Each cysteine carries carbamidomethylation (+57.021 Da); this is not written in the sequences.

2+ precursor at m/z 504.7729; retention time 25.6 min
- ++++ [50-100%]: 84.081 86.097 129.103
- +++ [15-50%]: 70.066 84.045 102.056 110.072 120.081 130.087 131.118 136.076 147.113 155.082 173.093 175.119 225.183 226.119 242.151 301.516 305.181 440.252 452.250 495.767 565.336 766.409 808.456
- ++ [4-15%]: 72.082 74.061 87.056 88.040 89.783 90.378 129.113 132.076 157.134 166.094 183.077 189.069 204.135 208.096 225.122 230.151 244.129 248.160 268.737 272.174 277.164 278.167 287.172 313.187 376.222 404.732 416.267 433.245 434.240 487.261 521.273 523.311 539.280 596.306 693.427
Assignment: EADKIFGTK
Confidence: 99%
Other contenders: none
Calculated mass: 1007.5288 Da
Error: +2.5 ppm
Share of listed intensity explained: 60%
Cleavages seen: 8 of 8
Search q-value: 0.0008
Measured neutral mass: 1007.531 Da
Order taken from the database: none
Fragment ions:
129.103: y(1)-H2O+
86.097: immonium L/I
84.081: immonium K-NH3
147.113: y(1)+
452.250: y(4)+
173.093: a(2)+
130.087: y(1)-NH3+
495.767: precursor-H2O++
305.181: y(3)+
565.336: y(5)+
120.081: immonium F
102.056: a(1)+
84.045: immonium E-H2O
440.252: y(8)++
808.456: y(7)+
183.077: b(2)-H2O+
434.240: y(4)-H2O+
244.129: int. DK
248.160: y(2)+
539.280: b(5)-H2O+
404.732: y(7)++
74.061: immonium T
693.427: y(6)+
230.151: y(2)-H2O+
287.172: y(3)-H2O+
88.040: immonium D

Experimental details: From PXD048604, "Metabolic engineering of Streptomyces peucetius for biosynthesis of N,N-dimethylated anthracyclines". Species of origin: Streptomyces peucetius subsp. caesius. The proteins had been digested by trypsin. Note that the data were acquired on Q Exactive HF with HCD fragmentation.